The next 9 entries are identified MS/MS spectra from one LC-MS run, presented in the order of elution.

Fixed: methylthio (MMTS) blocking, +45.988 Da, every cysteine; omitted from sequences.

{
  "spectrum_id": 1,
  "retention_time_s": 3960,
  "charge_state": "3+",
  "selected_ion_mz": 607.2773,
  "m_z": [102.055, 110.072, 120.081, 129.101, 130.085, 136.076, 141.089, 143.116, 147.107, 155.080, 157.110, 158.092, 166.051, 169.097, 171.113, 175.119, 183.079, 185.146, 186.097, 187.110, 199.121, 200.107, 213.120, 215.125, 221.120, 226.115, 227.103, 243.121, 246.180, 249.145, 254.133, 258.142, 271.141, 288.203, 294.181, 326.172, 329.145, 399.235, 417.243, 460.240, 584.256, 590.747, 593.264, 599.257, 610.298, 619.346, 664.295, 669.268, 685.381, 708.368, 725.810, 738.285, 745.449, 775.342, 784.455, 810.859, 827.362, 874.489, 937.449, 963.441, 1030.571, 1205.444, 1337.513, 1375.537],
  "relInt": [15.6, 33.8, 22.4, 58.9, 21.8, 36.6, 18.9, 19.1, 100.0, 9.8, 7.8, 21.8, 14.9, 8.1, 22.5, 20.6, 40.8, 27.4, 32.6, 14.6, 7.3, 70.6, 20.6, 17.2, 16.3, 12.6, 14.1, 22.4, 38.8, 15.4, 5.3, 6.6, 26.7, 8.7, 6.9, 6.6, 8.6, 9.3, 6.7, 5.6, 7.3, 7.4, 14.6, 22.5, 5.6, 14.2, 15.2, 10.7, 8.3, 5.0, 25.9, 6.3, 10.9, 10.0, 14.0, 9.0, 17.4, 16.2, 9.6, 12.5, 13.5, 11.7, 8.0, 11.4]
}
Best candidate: AQAVLEEDHYGMDDVK
Reliability: 0.90
Modified residues: none | Monoisotopic mass: 1818.8094 Da | Backbone bonds with an ion: 7 of 15 | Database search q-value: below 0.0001 | Protein: Lon protease homolog, mitochondrial (LONP1, A0A1D5NYJ2) | Observed mass: 1818.810 Da
Peak assignments: 246.18 -> y2 | 664.30 -> y6 | 827.36 -> y7 | 1337.51 -> y11 | 669.27 -> y11(2+) | 725.81 -> y12(2+) | 775.34 -> y13(2+) | 810.86 -> y14(2+) | 271.14 -> b3 | 129.10 -> y1-H2O | 130.09 -> y1-NH3 | 183.08 -> b2-NH3 | 102.06 -> imm E | 110.07 -> imm H | 136.08 -> imm Y

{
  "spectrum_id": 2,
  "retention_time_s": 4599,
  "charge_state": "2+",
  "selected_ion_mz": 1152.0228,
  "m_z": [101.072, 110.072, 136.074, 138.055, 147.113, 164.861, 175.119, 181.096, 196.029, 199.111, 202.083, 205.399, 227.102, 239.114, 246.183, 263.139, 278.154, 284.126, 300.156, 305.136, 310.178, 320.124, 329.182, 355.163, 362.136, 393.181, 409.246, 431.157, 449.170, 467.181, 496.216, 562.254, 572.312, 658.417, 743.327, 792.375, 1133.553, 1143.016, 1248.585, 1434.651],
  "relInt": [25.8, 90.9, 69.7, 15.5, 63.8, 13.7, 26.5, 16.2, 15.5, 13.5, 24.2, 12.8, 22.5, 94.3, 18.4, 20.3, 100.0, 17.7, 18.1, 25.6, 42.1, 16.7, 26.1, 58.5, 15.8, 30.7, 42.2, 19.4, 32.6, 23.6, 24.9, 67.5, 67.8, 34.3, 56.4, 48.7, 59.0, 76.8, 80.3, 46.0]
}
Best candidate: HTQEGSQTWGVNGESGALADMK
Reliability: 0.90
Modified residues: none | Monoisotopic mass: 2302.0284 Da | Backbone bonds with an ion: 6 of 21 | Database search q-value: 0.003 | Protein: T-complex protein 1 subunit gamma (CCT3, A0A8V1ACX6) | Observed mass: 2302.031 Da
Peak assignments: 147.11 -> y1 | 278.15 -> y2 | 393.18 -> y3 | 1248.59 -> y13 | 239.11 -> b2 | 496.22 -> b4 | 1143.02 -> precursor-H2O(2+) | 300.16 -> internal-LAD | 329.18 -> internal-SGAL | 101.07 -> imm Q | 110.07 -> imm H

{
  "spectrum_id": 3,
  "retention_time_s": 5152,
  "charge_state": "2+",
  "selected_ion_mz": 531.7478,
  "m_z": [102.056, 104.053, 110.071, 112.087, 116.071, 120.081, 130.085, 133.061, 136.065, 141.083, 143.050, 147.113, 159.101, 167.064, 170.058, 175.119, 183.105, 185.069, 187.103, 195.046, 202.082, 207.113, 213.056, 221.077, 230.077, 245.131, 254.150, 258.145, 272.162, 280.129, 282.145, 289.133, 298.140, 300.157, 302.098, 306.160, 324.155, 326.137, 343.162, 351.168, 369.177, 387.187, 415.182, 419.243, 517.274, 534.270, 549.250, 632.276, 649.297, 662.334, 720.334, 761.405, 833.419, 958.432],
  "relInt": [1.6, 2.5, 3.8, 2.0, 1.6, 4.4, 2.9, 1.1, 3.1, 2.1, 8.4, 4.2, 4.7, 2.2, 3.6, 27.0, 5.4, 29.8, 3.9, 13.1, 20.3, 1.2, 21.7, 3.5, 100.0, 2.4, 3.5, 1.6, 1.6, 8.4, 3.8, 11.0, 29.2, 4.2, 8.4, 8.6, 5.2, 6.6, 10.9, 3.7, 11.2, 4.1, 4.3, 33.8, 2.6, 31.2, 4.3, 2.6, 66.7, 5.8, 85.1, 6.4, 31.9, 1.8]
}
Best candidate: DNLADDIMR
Reliability: 0.99
Modified residues: none | Monoisotopic mass: 1061.4812 Da | Backbone bonds with an ion: 7 of 8 | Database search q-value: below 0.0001 | Protein: Vimentin (VIM, P09654) | Observed mass: 1061.481 Da
Peak assignments: 175.12 -> y1 | 306.16 -> y2 | 419.24 -> y3 | 534.27 -> y4 | 649.30 -> y5 | 720.33 -> y6 | 833.42 -> y7 | 230.08 -> b2 | 343.16 -> b3 | 289.13 -> y2-NH3 | 632.28 -> y5-NH3 | 326.14 -> b3-NH3 | 202.08 -> a2 | 245.13 -> internal-IM | 300.16 -> internal-LAD | 302.10 -> internal-ADD | 415.18 -> internal-LADD | 104.05 -> imm M | 112.09 -> imm R-NH3

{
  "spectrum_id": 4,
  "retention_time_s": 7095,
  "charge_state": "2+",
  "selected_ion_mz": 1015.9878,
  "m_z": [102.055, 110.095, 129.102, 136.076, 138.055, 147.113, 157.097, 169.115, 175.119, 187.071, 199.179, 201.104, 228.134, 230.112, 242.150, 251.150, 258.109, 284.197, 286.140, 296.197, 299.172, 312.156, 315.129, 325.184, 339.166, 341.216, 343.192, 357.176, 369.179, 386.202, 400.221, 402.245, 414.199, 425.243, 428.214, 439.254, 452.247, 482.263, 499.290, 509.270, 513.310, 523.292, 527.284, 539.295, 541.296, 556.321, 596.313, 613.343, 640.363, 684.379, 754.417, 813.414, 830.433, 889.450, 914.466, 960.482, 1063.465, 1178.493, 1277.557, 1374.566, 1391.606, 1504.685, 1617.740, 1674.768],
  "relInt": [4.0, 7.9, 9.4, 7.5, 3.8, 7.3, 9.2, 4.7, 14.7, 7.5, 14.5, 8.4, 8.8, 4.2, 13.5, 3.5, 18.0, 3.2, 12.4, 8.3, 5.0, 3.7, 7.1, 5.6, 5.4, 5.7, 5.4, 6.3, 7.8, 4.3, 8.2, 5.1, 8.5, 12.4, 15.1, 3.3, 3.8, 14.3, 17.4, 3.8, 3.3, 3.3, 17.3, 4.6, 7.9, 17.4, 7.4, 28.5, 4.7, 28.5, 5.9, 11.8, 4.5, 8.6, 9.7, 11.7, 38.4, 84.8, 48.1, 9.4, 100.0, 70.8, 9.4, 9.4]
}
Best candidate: VGEAGLLNVDCTEAGPGNLR
Reliability: 0.99
Modified residues: only the fixed ones | Monoisotopic mass: 2029.9561 Da | Backbone bonds with an ion: 16 of 19 | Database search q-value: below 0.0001 | Observed mass: 2029.961 Da
Peak assignments: 175.12 -> y1 | 402.25 -> y3 | 556.32 -> y5 | 613.34 -> y6 | 684.38 -> y7 | 813.41 -> y8 | 914.47 -> y9 | 1063.47 -> y10 | 1178.49 -> y11 | 1277.56 -> y12 | 1391.61 -> y13 | 1504.69 -> y14 | 1674.77 -> y16 | 157.10 -> b2 | 286.14 -> b3 | 357.18 -> b4 | 414.20 -> b5 | 527.28 -> b6 | 640.36 -> b7 | 754.42 -> b8 | 539.30 -> y5-NH3 | 596.31 -> y6-NH3 | 1374.57 -> y13-NH3 | 339.17 -> b4-H2O | 509.27 -> b6-H2O | 129.10 -> a2 | 386.20 -> a5 | 499.29 -> a6 | 187.07 -> internal-GE | 228.13 -> internal-LN | 242.15 -> internal-AGL | 258.11 -> internal-GEA | 284.20 -> internal-GLL | 315.13 -> internal-GEAG | 341.22 -> internal-LLN | 102.06 -> imm E

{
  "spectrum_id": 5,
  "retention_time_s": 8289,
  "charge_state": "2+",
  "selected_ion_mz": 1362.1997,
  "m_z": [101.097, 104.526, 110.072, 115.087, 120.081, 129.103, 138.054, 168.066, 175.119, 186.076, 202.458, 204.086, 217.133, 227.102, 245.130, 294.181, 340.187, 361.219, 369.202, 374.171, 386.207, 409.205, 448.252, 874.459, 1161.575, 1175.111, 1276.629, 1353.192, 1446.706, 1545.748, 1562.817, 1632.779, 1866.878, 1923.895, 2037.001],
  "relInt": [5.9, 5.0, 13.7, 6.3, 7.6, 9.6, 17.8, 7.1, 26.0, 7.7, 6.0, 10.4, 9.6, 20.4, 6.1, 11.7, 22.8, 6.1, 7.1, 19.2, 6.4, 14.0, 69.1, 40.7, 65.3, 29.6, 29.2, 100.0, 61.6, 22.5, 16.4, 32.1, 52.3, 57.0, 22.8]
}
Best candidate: FPELSLLGPHSVGIDEGTPLTDSSVR
Reliability: 0.90
Modified residues: none | Monoisotopic mass: 2722.3814 Da | Backbone bonds with an ion: 9 of 25 | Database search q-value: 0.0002 | Protein: Histidine-rich glycoprotein (K4Q293) | Observed mass: 2722.385 Da
Peak assignments: 175.12 -> y1 | 361.22 -> y3 | 448.25 -> y4 | 874.46 -> y8 | 1161.58 -> y11 | 1446.71 -> y14 | 2037.00 -> y20 | 245.13 -> b2 | 374.17 -> b3 | 1562.82 -> b15 | 217.13 -> a2 | 1353.19 -> precursor-H2O(2+) | 227.10 -> internal-PE | 340.19 -> internal-PEL | 110.07 -> imm H | 120.08 -> imm F

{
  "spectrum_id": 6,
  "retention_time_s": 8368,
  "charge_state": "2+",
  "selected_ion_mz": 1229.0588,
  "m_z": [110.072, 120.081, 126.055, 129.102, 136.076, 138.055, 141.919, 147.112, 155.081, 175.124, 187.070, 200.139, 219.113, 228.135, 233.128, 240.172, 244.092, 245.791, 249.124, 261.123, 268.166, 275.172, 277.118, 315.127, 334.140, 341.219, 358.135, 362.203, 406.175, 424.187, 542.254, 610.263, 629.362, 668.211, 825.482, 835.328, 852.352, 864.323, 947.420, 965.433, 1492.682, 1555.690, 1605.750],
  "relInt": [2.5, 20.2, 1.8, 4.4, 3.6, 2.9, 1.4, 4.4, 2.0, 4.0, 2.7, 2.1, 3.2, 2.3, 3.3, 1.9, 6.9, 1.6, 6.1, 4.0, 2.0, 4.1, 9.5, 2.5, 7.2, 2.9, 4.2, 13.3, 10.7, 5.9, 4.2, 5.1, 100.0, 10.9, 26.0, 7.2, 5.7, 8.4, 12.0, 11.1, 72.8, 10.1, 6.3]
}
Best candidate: EFFADQNLPYCEEPVPGISGAK
Reliability: 0.90
Modified residues: only the fixed ones | Monoisotopic mass: 2456.1028 Da | Backbone bonds with an ion: 9 of 21 | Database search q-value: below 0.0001 | Protein: Protein DEK (DEK, A0A8V0Y1P8) | Observed mass: 2456.103 Da
Peak assignments: 147.11 -> y1 | 275.17 -> y3 | 362.20 -> y4 | 629.36 -> y7 | 825.48 -> y9 | 1492.68 -> y14 | 277.12 -> b2 | 424.19 -> b3 | 852.35 -> b7 | 965.43 -> b8 | 129.10 -> y1-H2O | 200.14 -> y2-H2O | 406.18 -> b3-H2O | 835.33 -> b7-NH3 | 947.42 -> b8-H2O | 249.12 -> a2 | 155.08 -> internal-PG | 187.07 -> internal-AD | 219.11 -> internal-FA | 228.14 -> internal-NL | 233.13 -> internal-PY-CO | 244.09 -> internal-DQ | 261.12 -> internal-PY | 268.17 -> internal-PGI | 315.13 -> internal-ADQ | 334.14 -> internal-FAD | 358.14 -> internal-DQN | 120.08 -> imm F | 136.08 -> imm Y

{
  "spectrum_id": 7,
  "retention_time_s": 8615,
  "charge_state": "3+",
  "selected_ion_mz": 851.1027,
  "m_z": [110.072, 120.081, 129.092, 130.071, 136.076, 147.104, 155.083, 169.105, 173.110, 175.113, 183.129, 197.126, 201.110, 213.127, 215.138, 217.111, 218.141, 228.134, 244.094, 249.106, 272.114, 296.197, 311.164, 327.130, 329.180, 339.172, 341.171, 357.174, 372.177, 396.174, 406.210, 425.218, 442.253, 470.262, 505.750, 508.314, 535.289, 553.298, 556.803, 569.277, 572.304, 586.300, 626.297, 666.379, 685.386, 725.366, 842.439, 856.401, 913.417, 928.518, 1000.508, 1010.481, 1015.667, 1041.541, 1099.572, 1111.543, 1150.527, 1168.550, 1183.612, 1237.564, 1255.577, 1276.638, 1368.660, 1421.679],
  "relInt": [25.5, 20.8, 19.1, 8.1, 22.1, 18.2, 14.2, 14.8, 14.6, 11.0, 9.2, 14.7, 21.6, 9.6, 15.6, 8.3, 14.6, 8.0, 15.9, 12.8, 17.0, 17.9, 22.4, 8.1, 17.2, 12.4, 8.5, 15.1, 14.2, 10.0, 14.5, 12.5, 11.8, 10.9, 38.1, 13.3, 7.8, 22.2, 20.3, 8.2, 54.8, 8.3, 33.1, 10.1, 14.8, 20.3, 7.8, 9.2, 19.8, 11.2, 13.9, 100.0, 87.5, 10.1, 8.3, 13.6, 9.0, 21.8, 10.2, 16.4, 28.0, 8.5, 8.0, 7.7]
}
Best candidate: EGGLLTLTGAQAALSGTPGMVGYGMAK
Reliability: 0.99
Modified residues: none | Monoisotopic mass: 2550.2822 Da | Backbone bonds with an ion: 15 of 26 | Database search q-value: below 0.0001 | Protein: Dihydropteridine reductase (QDPR, A0A8V0Y9C4) | Observed mass: 2550.286 Da
Peak assignments: 406.21 -> y4 | 569.28 -> y5 | 626.30 -> y6 | 725.37 -> y7 | 856.40 -> y8 | 913.42 -> y9 | 1010.48 -> y10 | 505.75 -> y10(2+) | 1111.54 -> y11 | 1168.55 -> y12 | 1255.58 -> y13 | 1368.66 -> y14 | 244.09 -> b3 | 357.17 -> b4 | 470.26 -> b5 | 1041.54 -> b11 | 1183.61 -> b13 | 1150.53 -> y12-H2O | 1237.56 -> y13-H2O | 1421.68 -> y15-H2O | 339.17 -> b4-H2O | 553.30 -> b6-H2O | 666.38 -> b7-H2O | 329.18 -> a4 | 155.08 -> internal-PG | 197.13 -> internal-LT-H2O | 215.14 -> internal-LT | 228.13 -> internal-GGL | 136.08 -> imm Y

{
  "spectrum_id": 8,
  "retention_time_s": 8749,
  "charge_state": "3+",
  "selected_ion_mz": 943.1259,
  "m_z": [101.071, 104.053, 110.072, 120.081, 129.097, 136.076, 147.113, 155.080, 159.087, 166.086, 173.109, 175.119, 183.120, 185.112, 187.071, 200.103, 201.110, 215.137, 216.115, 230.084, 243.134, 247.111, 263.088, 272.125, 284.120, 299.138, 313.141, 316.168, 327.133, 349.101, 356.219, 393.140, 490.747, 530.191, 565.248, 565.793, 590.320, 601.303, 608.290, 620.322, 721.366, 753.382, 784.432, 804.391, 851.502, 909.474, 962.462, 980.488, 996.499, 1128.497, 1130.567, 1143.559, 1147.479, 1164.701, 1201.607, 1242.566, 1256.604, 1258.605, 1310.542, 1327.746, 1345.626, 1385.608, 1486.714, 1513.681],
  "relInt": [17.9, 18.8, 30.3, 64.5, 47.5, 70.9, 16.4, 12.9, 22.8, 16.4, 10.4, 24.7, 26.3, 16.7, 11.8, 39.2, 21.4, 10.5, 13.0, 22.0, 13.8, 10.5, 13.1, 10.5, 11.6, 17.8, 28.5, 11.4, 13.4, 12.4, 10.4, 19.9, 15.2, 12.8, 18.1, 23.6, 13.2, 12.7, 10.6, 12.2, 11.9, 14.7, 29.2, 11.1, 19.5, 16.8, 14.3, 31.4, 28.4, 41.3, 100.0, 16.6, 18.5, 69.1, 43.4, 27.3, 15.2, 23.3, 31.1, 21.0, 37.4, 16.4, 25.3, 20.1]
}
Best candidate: LALVHDMAECIVGDIAPADNISKEEK
Reliability: 0.90
Modified residues: only the fixed ones | Monoisotopic mass: 2826.3602 Da | Backbone bonds with an ion: 10 of 25 | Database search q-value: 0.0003 | Protein: 5'-deoxynucleotidase HDDC2 (HDDC2, A0A1L1RPZ3) | Observed mass: 2826.356 Da
Peak assignments: 147.11 -> y1 | 620.32 -> y5 | 962.46 -> y8 | 1130.57 -> y10 | 565.79 -> y10(2+) | 1201.61 -> y11 | 601.30 -> y11(2+) | 1486.71 -> y14 | 980.49 -> b9 | 490.75 -> b9(2+) | 565.25 -> b10(2+) | 1242.57 -> b11 | 1513.68 -> b14 | 1256.60 -> y23-H2O(2+) | 272.13 -> internal-VGD | 104.05 -> imm M | 110.07 -> imm H

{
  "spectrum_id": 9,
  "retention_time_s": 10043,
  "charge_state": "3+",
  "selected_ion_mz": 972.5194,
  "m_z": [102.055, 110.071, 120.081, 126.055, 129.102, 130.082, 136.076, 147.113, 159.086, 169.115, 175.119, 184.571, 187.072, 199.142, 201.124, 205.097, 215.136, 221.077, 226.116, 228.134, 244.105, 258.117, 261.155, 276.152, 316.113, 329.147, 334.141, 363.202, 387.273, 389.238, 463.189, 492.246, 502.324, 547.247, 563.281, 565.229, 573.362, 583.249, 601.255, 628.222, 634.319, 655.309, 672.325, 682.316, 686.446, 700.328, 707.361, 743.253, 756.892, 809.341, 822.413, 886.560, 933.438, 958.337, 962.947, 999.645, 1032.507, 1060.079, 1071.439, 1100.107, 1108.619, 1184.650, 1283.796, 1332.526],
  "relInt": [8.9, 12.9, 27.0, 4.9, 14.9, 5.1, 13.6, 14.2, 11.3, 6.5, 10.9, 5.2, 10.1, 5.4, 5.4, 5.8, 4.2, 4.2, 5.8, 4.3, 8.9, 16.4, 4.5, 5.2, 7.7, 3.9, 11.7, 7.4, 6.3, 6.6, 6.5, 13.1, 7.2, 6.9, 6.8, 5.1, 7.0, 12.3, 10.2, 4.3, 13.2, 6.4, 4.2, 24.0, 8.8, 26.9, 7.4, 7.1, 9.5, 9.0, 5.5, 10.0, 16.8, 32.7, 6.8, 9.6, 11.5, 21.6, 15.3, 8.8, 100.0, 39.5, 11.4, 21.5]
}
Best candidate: GEAAGGSAVPPPAEAAGGGQVNALTVLALLEK
Reliability: 0.90
Modified residues: none | Monoisotopic mass: 2914.5400 Da | Backbone bonds with an ion: 13 of 31 | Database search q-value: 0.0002 | Protein: Caveolae associated protein 2 (PRKCDBP, A0A8V0Y807) | Observed mass: 2914.536 Da
Peak assignments: 147.11 -> y1 | 276.15 -> y2 | 389.24 -> y3 | 502.32 -> y4 | 573.36 -> y5 | 686.45 -> y6 | 886.56 -> y8 | 999.65 -> y9 | 1283.80 -> y12 | 1108.62 -> y23(2+) | 187.07 -> b2 | 329.15 -> b4 | 601.26 -> b8 | 700.33 -> b9 | 129.10 -> y1-H2O | 1100.11 -> y23-NH3(2+) | 583.25 -> b8-H2O | 682.32 -> b9-H2O | 201.12 -> internal-TV | 228.13 -> internal-QV | 363.20 -> internal-PPPA | 492.25 -> internal-PPPAE | 563.28 -> internal-PPPAEA | 102.06 -> imm E

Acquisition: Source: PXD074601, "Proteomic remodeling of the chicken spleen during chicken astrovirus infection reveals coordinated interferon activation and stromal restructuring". Sample: Gallus gallus. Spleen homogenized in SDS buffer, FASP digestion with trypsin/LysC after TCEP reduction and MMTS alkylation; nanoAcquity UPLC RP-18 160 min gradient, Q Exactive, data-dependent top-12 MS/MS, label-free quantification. Sample conditions: strain: specific-pathogen-free White Leghorn; material: spleen; time: 4 days post-infection. Proteolytic enzyme: trypsin. Mass spectrometer: Q Exactive.